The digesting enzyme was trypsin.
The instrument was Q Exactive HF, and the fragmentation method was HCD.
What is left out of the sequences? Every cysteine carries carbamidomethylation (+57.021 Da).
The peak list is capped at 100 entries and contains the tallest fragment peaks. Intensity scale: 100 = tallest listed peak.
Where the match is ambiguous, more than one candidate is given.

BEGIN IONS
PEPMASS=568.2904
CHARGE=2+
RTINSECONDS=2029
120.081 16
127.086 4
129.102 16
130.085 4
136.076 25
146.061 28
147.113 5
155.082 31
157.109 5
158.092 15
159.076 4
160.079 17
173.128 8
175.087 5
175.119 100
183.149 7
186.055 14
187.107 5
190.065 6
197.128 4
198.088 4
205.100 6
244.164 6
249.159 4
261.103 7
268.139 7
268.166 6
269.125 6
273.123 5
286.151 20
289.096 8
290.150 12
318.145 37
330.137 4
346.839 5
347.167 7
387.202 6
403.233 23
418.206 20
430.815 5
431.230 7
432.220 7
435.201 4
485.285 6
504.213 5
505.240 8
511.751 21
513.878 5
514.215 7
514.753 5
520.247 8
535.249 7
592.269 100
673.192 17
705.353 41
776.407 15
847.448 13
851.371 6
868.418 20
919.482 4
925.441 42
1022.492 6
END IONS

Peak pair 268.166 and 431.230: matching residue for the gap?
The observed gap, 163.064, agrees with the residue mass of tyrosine (Y), 163.063.

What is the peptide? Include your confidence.
LPGYIGSGTDR
Conf.: 99%

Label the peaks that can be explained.
int PG-CO at 127.086; Y immonium at 136.076; int PG at 155.082; y1-H2O at 157.109; y1-NH3 at 158.092; int GT at 159.076; y1 at 175.119; a2 at 183.149; b3 at 268.166; y2-NH3 at 273.123; y2 at 290.150; int PGY at 318.145; a4 at 403.233; b4 at 431.230; y10^2 at 511.751; y5 at 535.249; y6 at 592.269; y7 at 705.353; y8 at 868.418; y9 at 925.441; y10 at 1022.492

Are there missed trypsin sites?
No.